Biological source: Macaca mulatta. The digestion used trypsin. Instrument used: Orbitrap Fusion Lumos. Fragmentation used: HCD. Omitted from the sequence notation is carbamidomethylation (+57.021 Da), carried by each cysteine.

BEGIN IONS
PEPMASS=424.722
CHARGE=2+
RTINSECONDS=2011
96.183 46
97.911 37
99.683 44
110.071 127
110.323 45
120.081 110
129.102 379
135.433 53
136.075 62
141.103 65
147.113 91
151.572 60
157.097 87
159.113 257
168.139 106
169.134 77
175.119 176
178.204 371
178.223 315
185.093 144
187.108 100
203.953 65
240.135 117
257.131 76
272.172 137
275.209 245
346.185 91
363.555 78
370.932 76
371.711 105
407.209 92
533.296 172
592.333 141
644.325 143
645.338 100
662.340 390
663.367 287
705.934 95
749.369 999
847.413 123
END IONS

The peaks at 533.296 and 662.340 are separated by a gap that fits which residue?
It works out to 129.044, which fits glutamate (E) (residue mass 129.043).

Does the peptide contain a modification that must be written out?
Modifications to report: none.

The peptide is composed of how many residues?
The peptide is 7 residues long.

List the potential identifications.
VSEEEKK, confident, 98%

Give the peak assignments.
y1-H2O (129.102) | y1 (147.113) | a2 (159.113) | b2 (187.108) | y2 (275.209) | y4 (533.296) | y5-H2O (644.325) | y5 (662.340) | y6 (749.369)

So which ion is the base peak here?
m/z 749.369 represents y6, namely the last 6 residues (SEEEKK), charge 1+.